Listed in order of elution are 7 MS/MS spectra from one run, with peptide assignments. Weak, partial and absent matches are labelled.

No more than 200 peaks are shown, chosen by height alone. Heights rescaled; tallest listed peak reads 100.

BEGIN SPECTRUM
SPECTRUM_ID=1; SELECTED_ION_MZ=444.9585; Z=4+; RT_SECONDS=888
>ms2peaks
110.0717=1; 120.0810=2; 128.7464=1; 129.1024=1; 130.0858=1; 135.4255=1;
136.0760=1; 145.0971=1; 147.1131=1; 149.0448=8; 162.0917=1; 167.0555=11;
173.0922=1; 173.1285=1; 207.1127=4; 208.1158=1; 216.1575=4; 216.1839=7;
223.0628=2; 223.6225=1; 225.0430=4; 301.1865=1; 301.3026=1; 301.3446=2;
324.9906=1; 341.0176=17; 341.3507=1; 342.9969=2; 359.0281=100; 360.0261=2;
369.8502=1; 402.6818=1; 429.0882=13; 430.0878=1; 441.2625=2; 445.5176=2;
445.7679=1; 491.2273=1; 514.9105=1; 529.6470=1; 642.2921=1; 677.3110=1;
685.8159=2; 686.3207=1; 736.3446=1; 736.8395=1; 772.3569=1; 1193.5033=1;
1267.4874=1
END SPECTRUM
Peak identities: 147.1131 is y1 +K, 301.1865 is y3 +GP, 642.2921 is y11 2+, 685.8159 is y12 2+ +S, 736.3446 is y13 2+ +T, 491.2273 is y13 3+, 514.9105 is y14 3+ +A, 129.1024 is y1-H2O, 130.0858 is y1-NH3, 677.3110 is y12-NH3 2+, 207.1127 is a2, 110.0717 is H immonium, 120.0810 is F immonium, 208.1158 is a2 isotope, 686.3207 is y12 2+ isotope, 736.8395 is y13 2+ isotope
Hits: {"SFATSSHRNTEEEGPK": 0.60, "anything else": 0.40}
Precursor neutral mass: 1775.805 Da

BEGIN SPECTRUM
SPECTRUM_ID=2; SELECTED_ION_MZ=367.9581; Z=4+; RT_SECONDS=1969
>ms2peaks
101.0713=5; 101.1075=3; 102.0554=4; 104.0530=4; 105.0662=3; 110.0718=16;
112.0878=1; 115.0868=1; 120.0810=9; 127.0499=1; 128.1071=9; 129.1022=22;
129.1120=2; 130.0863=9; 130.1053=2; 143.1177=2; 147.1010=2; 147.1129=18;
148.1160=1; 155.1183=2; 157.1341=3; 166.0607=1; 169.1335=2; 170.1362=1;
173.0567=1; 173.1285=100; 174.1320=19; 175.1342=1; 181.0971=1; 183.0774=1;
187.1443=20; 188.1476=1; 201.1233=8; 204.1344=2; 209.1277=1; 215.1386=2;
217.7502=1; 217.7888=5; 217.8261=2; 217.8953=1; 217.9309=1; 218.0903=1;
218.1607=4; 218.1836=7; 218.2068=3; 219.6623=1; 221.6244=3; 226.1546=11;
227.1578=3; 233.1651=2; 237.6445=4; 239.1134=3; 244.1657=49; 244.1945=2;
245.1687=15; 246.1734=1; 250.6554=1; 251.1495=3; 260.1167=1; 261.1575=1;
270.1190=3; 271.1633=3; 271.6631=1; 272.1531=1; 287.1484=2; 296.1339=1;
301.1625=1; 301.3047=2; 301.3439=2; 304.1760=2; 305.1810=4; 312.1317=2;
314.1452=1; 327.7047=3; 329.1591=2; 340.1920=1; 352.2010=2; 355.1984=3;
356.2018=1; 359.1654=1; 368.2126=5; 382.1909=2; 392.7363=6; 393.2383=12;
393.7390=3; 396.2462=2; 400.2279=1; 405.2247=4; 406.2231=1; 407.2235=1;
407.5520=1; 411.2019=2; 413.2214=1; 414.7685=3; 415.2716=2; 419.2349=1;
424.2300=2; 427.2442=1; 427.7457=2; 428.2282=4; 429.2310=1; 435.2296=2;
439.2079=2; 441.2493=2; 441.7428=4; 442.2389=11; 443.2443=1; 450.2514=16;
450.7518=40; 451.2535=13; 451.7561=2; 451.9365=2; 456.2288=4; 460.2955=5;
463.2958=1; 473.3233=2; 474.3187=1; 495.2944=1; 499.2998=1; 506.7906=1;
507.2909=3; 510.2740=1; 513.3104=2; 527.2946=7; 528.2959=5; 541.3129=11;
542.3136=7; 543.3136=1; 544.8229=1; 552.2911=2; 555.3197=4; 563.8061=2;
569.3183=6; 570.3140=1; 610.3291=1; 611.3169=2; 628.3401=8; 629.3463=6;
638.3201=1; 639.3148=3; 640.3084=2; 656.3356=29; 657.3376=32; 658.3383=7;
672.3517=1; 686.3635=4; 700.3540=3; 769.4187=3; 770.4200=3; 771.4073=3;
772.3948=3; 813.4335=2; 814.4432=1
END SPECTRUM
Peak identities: 147.1129 is y1 +K, 204.1344 is y2 +G, 305.1810 is y3 +T, 442.2389 is y4 +H, 221.6244 is y4 2+, 555.3197 is y5 +L, 686.3635 is y6 +M, 400.2279 is y7 2+ +L, 563.8061 is y10 2+ +RNG, 215.1386 is b2 +TL, 499.2998 is b4 +QR, 129.1022 is y1-H2O, 130.0863 is y1-NH3, 424.2300 is y4-H2O, 187.1443 is a2, 101.0713 is Q immonium, 101.1075 is K immonium, 104.0530 is M immonium, 110.0718 is H immonium, 112.0878 is R-NH3 immonium, 129.1120 is R immonium, 130.1053 is y1-H2O isotope, 148.1160 is y1 isotope, 188.1476 is a2 isotope, 443.2443 is y4 isotope
Hits: {"TLQRNGLMLHTGK": 0.99}
Cleavages seen: 10 of 12 | Precursor neutral mass: 1467.803 Da | Residues whose order the peaks leave open: T1-L2, N5-G6

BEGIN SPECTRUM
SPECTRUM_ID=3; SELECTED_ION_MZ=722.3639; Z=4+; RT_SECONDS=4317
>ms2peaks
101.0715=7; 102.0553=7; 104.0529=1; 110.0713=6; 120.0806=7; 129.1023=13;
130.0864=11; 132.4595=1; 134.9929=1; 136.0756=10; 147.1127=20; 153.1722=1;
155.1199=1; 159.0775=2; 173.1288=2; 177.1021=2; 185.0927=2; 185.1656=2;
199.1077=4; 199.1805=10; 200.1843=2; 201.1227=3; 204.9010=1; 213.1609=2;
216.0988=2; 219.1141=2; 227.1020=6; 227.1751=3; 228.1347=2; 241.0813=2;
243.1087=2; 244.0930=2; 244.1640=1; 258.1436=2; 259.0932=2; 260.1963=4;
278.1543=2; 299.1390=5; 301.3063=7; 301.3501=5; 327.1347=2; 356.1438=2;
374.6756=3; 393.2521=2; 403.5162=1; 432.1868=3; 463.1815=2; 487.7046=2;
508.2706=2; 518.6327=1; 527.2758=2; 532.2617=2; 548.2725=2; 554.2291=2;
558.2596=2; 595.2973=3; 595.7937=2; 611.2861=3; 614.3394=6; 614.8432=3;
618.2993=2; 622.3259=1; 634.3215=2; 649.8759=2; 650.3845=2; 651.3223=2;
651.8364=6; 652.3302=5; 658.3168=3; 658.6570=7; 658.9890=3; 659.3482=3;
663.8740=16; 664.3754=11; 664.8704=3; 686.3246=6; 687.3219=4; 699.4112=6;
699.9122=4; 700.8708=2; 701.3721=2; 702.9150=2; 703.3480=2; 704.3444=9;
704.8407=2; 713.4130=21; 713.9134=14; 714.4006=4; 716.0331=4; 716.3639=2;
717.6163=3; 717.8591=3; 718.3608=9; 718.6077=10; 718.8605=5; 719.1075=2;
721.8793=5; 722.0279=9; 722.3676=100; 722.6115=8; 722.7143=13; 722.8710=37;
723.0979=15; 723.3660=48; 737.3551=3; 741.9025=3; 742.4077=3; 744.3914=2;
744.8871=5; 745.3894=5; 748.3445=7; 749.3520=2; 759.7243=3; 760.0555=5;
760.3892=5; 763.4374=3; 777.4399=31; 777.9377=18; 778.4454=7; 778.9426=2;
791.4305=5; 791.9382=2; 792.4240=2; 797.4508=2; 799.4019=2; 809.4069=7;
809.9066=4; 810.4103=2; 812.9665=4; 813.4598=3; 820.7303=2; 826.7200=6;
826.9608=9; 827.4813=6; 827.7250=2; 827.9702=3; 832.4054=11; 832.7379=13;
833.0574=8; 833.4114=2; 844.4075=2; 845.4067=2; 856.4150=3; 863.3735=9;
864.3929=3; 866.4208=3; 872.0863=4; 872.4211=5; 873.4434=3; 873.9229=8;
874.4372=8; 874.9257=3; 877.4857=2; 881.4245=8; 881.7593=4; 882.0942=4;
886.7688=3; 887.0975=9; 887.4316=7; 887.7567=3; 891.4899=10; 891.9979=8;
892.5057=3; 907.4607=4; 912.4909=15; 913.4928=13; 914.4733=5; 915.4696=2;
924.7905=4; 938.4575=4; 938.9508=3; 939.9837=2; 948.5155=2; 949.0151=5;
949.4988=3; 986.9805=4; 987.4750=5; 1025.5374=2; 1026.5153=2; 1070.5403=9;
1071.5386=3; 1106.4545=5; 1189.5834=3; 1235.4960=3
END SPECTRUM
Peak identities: 147.1127 is y1 +K, 393.2521 is y3 +FV, 611.2861 is y5 +CD, 748.3445 is y6 +H, 374.6756 is y6 2+, 213.1609 is b2 +LV, 614.3394 is b10 2+, 663.8740 is b11 2+ +V, 713.4130 is b12 2+ +V, 777.4399 is b13 2+ +Q, 518.6327 is b13 3+, 891.4899 is b15 2+ +VE, 948.5155 is b16 2+ +N, 129.1023 is y1-H2O, 130.0864 is y1-NH3, 487.7046 is y8-NH3 2+, 185.1656 is a2, 717.8591 is precursor-H2O 4+, 722.3676 is precursor 4+, 101.0715 is Q immonium, 102.0553 is E immonium, 110.0713 is H immonium, 120.0806 is F immonium, 136.0756 is Y immonium, 614.8432 is b10 2+ isotope, 664.3754 is b11 2+ isotope, 713.9134 is b12 2+ isotope, 749.3520 is y6 isotope, 777.9377 is b13 2+ isotope, 778.4454 is b13 2+ 2nd isotope, 778.9426 is b13 2+ 3rd isotope, 891.9979 is b15 2+ isotope, 892.5057 is b15 2+ 2nd isotope, 949.0151 is b16 2+ isotope
Hits: {"LVRARQYPWGVVQVENENHCDFVK": 0.90}
Cleavages seen: 11 of 23 | Precursor neutral mass: 2885.426 Da | Residues whose order the peaks leave open: L1-V2, R3-G10, V14-E15, E17-N18, C20-D21, F22-V23

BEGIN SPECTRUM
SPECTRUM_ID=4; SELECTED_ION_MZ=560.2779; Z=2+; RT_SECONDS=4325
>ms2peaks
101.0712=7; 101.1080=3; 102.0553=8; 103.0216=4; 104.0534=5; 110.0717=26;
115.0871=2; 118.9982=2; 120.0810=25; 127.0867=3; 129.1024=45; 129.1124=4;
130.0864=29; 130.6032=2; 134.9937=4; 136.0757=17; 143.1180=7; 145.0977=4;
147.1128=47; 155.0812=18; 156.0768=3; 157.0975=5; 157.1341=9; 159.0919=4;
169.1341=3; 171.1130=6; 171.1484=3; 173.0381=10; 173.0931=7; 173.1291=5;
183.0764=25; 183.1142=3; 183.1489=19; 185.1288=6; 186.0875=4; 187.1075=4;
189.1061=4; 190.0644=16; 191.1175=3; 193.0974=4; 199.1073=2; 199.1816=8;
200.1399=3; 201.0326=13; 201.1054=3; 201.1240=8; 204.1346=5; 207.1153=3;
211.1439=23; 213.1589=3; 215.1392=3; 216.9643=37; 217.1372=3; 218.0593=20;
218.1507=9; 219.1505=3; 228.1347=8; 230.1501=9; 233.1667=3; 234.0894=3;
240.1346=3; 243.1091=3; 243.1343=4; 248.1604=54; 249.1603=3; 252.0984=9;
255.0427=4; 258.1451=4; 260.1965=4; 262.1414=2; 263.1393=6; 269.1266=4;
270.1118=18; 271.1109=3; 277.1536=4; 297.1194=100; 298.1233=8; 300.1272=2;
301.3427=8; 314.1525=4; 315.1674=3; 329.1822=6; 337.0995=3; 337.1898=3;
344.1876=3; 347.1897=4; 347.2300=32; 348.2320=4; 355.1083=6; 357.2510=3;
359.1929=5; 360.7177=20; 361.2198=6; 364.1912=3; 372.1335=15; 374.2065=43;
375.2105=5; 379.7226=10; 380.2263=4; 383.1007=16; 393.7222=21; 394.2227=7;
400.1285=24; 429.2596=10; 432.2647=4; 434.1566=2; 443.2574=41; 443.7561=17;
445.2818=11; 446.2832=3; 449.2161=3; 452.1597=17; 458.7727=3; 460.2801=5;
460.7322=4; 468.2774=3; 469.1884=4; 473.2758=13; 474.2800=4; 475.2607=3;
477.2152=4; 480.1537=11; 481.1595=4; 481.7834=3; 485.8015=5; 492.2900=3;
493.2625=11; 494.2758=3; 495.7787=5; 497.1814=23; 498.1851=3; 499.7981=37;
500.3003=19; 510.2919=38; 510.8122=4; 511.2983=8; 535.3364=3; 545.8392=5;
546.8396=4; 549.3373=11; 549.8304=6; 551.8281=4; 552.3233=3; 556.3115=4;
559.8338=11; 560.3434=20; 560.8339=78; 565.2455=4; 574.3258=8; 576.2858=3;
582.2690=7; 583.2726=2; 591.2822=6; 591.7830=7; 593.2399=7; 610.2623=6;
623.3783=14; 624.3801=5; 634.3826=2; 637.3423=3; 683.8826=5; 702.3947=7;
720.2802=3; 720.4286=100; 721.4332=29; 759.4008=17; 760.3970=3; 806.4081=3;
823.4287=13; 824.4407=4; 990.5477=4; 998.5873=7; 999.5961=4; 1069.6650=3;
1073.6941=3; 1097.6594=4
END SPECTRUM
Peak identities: 147.1128 is y1 +K, 248.1604 is y2 +T, 347.2300 is y3 +V, 510.2919 is y4 +Y, 623.3783 is y5 +L, 720.4286 is y6 +P, 360.7177 is y6 2+, 183.0764 is b2 +[-17.0265]-QA, 297.1194 is b3 +N, 400.1285 is b4 +C, 497.1814 is b5 +P, 610.2623 is b6 +L, 129.1024 is y1-H2O, 130.0864 is y1-NH3, 230.1501 is y2-H2O, 493.2625 is y4-NH3, 806.4081 is y7-NH3, 460.7322 is y8-NH3 2+, 383.1007 is b4-NH3, 480.1537 is b5-NH3, 593.2399 is b6-NH3, 155.0812 is a2, 269.1266 is a3, 372.1335 is a4, 469.1884 is a5, 582.2690 is a6, 173.1291 is internal-VT-CO, 183.1142 is internal-VT-H2O, 183.1489 is internal-PL-CO, 186.0875 is internal-AN, 190.0644 is internal-NC-CO, 201.1240 is internal-VT, 211.1439 is internal-PL, 218.0593 is internal-NC, 249.1603 is internal-LY-CO, 263.1393 is internal-YV, 277.1536 is internal-LY, 314.1525 is internal-CPL, 374.2065 is internal-PLY, 473.2758 is internal-PLYV, 477.2152 is internal-CPLY, 574.3258 is internal-PLYVT, 101.0712 is Q immonium, 101.1080 is K immonium, 136.0757 is Y immonium, 298.1233 is b3 isotope, 348.2320 is y3 isotope, 361.2198 is y6 2+ isotope, 375.2105 is internal-PLY isotope, 474.2800 is internal-PLYV isotope, 481.1595 is b5-NH3 isotope, 498.1851 is b5 isotope, 511.2983 is y4 isotope, 583.2726 is a6 isotope, 624.3801 is y5 isotope, 721.4332 is y6 isotope
Hits: {"[-17.0265]-QANCPLYVTK": 0.99}
Cleavages seen: 8 of 9 | Precursor neutral mass: 1118.541 Da | Residues whose order the peaks leave open: Q1-A2

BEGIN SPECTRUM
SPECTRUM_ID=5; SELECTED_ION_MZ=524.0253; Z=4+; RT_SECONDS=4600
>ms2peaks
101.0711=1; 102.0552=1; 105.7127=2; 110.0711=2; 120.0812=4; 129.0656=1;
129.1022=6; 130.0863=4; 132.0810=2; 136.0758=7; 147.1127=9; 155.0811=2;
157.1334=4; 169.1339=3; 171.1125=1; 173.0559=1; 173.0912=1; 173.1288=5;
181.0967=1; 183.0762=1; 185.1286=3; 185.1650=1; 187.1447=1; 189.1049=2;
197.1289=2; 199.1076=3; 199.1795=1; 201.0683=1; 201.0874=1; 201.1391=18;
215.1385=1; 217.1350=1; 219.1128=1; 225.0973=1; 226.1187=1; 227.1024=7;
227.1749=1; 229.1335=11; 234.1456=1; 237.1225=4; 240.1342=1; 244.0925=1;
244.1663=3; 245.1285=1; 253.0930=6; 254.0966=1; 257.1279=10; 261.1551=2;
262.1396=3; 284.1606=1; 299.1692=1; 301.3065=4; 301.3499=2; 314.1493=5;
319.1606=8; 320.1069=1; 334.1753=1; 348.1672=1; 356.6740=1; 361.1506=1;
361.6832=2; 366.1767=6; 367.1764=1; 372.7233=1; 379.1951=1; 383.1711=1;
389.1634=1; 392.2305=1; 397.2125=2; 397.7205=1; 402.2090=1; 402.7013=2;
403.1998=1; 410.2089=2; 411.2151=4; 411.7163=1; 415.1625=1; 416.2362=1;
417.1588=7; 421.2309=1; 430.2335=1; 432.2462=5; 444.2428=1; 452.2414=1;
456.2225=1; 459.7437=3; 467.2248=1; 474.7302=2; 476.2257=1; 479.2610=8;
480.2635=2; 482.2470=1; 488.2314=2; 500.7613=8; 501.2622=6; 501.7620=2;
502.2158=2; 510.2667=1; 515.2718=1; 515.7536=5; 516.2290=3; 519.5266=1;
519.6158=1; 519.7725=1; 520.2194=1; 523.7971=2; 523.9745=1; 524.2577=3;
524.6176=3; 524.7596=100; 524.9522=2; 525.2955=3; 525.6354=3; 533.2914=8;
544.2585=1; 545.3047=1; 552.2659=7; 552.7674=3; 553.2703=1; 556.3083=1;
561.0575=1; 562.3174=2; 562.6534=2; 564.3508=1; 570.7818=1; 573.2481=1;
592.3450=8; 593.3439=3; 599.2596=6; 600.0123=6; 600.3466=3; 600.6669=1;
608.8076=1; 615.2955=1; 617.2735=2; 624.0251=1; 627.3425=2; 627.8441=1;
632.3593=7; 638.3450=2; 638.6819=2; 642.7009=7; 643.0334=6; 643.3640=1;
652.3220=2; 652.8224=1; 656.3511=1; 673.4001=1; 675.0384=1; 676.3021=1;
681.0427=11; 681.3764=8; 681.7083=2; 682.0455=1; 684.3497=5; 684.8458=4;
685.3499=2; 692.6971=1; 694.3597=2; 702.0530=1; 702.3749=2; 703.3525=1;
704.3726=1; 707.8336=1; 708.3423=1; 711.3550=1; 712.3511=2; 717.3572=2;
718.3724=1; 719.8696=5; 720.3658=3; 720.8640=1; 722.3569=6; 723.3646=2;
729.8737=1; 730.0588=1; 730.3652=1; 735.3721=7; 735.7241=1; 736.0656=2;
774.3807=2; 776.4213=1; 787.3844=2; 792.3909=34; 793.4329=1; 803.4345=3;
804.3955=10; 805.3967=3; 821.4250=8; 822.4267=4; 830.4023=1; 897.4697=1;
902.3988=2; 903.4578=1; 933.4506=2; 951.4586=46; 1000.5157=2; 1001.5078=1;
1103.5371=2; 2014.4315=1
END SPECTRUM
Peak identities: 147.1127 is y1 +K, 261.1551 is y3 +GG, 717.3572 is y7, 804.3955 is y8 +S, 402.7013 is y8 2+, 903.4578 is y9 +V, 1000.5157 is y10 +P, 500.7613 is y10 2+, 334.1753 is y10 3+, 552.2659 is y11 2+ +C, 608.8076 is y12 2+ +I, 652.3220 is y13 2+ +S, 253.0930 is b2 +DH, 366.1767 is b3 +I, 479.2610 is b4 +L, 240.1342 is b4 2+, 592.3450 is b5 +L, 129.1022 is y1-H2O, 130.0863 is y1-NH3, 348.1672 is b3-H2O, 430.2335 is b8-H2O 2+, 225.0973 is a2, 564.3508 is a5, 519.5266 is precursor-H2O 4+, 519.7725 is precursor-NH3 4+, 101.0711 is Q immonium, 110.0711 is H immonium, 254.0966 is b2 isotope, 367.1764 is b3 isotope, 403.1998 is y8 2+ isotope, 480.2635 is b4 isotope, 501.2622 is y10 2+ isotope, 501.7620 is y10 2+ 2nd isotope, 552.7674 is y11 2+ isotope, 553.2703 is y11 2+ 2nd isotope, 593.3439 is b5 isotope, 652.8224 is y13 2+ isotope, 805.3967 is y8 isotope
Hits: {"DHILLPTSICPVSGDRQGGK": 0.99}
Cleavages seen: 13 of 19 | Precursor neutral mass: 2092.072 Da | Residues whose order the peaks leave open: D1-H2, P6-T7, G14-Q17

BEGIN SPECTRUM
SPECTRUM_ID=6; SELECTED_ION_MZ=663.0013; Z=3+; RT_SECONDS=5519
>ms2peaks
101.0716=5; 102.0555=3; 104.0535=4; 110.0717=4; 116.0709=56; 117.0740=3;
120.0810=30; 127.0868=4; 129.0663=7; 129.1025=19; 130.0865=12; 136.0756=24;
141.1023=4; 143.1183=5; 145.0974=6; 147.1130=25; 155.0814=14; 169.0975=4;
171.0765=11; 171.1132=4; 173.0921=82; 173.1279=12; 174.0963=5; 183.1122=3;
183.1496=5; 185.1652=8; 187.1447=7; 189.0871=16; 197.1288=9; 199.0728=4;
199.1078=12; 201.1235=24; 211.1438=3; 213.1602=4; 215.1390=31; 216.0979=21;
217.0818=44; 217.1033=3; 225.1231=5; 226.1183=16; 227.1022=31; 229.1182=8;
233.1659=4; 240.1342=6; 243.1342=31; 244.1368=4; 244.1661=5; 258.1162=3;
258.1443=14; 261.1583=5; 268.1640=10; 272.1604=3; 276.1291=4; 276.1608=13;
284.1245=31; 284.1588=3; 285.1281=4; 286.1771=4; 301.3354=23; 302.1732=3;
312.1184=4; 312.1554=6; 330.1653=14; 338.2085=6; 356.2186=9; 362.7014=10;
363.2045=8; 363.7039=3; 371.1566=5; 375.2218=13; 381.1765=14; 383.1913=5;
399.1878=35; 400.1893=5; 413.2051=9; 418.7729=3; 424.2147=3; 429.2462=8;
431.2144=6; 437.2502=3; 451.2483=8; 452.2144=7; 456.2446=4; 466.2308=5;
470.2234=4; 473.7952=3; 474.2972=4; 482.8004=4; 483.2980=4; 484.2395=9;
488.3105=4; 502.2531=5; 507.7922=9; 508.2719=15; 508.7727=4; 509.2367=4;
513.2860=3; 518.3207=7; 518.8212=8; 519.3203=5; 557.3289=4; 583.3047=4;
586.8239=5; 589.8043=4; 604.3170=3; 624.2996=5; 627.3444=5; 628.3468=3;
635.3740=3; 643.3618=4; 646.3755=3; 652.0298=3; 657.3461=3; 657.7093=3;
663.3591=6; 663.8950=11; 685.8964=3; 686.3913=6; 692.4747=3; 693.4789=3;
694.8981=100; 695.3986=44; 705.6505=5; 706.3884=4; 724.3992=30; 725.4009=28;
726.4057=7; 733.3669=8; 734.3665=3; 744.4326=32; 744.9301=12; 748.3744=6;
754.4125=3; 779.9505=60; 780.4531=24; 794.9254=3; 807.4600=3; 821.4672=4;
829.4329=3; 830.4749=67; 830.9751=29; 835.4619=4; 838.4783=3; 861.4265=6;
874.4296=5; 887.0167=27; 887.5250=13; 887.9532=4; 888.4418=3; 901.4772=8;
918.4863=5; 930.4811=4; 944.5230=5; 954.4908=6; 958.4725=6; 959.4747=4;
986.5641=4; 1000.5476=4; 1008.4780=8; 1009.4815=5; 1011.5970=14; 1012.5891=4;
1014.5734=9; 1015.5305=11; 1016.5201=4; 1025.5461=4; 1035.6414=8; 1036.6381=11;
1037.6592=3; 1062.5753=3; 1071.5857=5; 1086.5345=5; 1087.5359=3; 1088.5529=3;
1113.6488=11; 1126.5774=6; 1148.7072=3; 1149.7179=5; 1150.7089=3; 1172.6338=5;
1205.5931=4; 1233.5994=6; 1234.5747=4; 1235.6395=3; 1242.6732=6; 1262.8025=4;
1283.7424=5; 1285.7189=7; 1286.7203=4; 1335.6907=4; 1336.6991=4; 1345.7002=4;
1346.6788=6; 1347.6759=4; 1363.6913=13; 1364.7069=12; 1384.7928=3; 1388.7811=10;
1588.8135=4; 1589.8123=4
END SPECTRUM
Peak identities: 116.0709 is y1 +P, 173.0921 is y2 +G, 399.1878 is y4 +PE, 470.2234 is y5 +A, 624.2996 is y7 +PG, 243.1342 is b2 +EL, 356.2186 is b3 +I, 1235.6395 is b10, 1363.6913 is b11 +Q, 1588.8135 is b14 +PGA, 155.0814 is y2-H2O, 284.1245 is y3-H2O, 381.1765 is y4-H2O, 452.2144 is y5-H2O, 509.2367 is y6-H2O, 225.1231 is b2-H2O, 338.2085 is b3-H2O, 1345.7002 is b11-H2O, 1346.6788 is b11-NH3, 102.0555 is a1, 215.1390 is a2, 226.1183 is internal-PGA, 101.0716 is Q immonium, 120.0810 is F immonium, 117.0740 is y1 isotope, 174.0963 is y2 isotope, 244.1368 is b2 isotope, 285.1281 is y3-H2O isotope, 400.1893 is y4 isotope, 1347.6759 is b11-NH3 isotope, 1589.8123 is b14 isotope
Hits: {"ELIFQETARFQPGAPEGP": 0.90}
Cleavages seen: 8 of 17 | Precursor neutral mass: 1985.982 Da | Residues whose order the peaks leave open: E1-L2, F4-F10, P12-G13, P15-E16
Likely also present: TDLTAVPASRGITAFIVEK, charge 3, m/z 663.70; its peaks: 147.1130 is y1, 217.0818 is b2, 330.1653 is b3, 375.2218 is y3, 431.2144 is b4, 488.3105 is y4, 502.2531 is b5, 635.3740 is y5, 807.4600 is y7

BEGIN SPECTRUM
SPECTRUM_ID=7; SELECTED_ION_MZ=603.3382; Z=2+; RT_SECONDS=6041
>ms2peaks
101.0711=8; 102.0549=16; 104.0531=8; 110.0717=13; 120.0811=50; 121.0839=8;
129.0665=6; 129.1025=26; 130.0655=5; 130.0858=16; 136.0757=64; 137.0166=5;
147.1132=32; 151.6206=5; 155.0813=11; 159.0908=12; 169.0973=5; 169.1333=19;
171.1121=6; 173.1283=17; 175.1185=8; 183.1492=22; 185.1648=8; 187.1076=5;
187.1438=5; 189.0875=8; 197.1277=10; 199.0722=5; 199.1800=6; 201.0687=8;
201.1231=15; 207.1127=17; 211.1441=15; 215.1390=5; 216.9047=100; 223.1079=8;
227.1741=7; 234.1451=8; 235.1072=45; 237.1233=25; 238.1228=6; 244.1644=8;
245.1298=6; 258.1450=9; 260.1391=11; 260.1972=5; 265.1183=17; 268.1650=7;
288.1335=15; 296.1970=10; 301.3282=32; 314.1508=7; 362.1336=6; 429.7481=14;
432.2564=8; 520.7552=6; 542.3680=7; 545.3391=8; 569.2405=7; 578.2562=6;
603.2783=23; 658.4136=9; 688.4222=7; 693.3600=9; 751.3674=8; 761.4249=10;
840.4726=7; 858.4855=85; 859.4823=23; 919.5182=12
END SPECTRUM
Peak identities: 175.1185 is y1 +R, 432.2564 is y4 +GIS, 545.3391 is y5 +I, 761.4249 is y7 +CL, 858.4855 is y8 +P, 429.7481 is y8 2+, 235.1072 is b2 +YA, 840.4726 is y8-H2O, 207.1127 is a2, 258.1450 is internal-GIS, 314.1508 is internal-IPC, 136.0757 is Y immonium, 859.4823 is y8 isotope
Hits: {"YAIPCLIGISR": 0.99}
Cleavages seen: 6 of 10 | Precursor neutral mass: 1204.662 Da | Residues whose order the peaks leave open: Y1-A2, C5-L6, G8-S10

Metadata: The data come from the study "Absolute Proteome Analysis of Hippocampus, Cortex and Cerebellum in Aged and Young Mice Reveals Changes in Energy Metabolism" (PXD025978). The sample was prepared from Mus musculus. Conditions of this sample: strain: C57BL/10J; extract: SDS lysate, MED FASP LysC and trypsin digest. Digestion was done with trypsin. Mass spectrometer Q Exactive HF, fragmentation HCD.